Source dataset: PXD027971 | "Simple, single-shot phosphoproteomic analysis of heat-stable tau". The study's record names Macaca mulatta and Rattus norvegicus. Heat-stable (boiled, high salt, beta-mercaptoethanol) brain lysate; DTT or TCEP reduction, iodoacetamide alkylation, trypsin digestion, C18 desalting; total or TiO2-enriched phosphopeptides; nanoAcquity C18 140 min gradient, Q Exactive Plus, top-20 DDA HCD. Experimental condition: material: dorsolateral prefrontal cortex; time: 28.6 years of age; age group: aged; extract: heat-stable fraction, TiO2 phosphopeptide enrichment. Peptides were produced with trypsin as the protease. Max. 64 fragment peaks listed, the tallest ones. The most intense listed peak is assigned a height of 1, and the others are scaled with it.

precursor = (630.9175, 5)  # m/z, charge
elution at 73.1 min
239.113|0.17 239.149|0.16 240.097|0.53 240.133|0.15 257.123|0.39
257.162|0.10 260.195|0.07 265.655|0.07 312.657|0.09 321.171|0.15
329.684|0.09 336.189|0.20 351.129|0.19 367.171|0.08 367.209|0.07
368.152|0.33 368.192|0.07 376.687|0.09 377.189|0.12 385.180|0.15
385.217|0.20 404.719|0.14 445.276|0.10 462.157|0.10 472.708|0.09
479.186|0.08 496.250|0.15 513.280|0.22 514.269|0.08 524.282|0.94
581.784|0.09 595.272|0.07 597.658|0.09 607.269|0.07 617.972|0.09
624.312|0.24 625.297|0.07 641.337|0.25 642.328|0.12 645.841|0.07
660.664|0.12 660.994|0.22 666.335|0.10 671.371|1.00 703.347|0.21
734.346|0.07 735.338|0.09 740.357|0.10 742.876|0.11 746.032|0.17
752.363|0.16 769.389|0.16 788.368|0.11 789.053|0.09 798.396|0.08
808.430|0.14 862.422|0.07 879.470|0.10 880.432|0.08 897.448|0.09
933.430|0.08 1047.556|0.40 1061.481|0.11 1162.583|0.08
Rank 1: KQQQQQQQQQQQQGHKDPAAHPEGQLK with an M+1 precursor [favoured]
What each peak is: 239.149 [b2-H2O], 240.133 [b2-NH3], 257.123 [int. QQ], 257.162 [b2], 260.195 [y2], 312.657 [b5-NH3²⁺], 321.171 [b5²⁺], 336.189 [y6²⁺], 367.209 [b3-H2O], 368.192 [b3-NH3], 376.687 [b6-NH3²⁺], 377.189 [b6-NH3²⁺ isotope], 385.180 [int. QQQ], 385.217 [b3], 404.719 [y7²⁺], 445.276 [y4], 496.250 [b4-NH3], 513.280 [b4], 524.282 [y10²⁺], 624.312 [b5-NH3], 641.337 [b5], 645.841 [y12²⁺], 666.335 [y18³⁺], 671.371 [y6], 742.876 [y14²⁺], 752.363 [b6-NH3], 769.389 [b6], 798.396 [y15-NH3²⁺], 808.430 [y7], 862.422 [y16-NH3²⁺], 879.470 [y8], 880.432 [b7-NH3], 897.448 [b7], 1047.556 [y10], 1162.583 [y11]